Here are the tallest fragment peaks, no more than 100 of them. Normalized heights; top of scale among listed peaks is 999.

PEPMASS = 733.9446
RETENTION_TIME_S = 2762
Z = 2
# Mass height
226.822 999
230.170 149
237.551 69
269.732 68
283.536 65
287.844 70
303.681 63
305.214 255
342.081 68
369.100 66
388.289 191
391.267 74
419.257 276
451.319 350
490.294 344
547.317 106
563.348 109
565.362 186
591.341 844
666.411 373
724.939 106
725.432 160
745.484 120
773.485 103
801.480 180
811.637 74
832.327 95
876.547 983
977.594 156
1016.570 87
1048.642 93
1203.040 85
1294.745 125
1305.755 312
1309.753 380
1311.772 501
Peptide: [TMTpro]-NATPITNK[TMTpro], high
Cleavages seen: 6 of 7
Neutral mass: 1465.875 Da
Order not fixed by the main ion series: P4-I5
Peak labels: 451.32 -> y1, 565.36 -> y2, 666.41 -> y3, 876.55 -> y5, 977.59 -> y6, 419.26 -> b1, 490.29 -> b2, 591.34 -> b3, 801.48 -> b5, 1016.57 -> b7, 563.35 -> a3, 773.49 -> a5, 724.94 -> p-H2O++, 725.43 -> p-NH3++, 305.21 -> intact tag

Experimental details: Proteolysis was carried out with trypsin. Recorded on Orbitrap Fusion Lumos.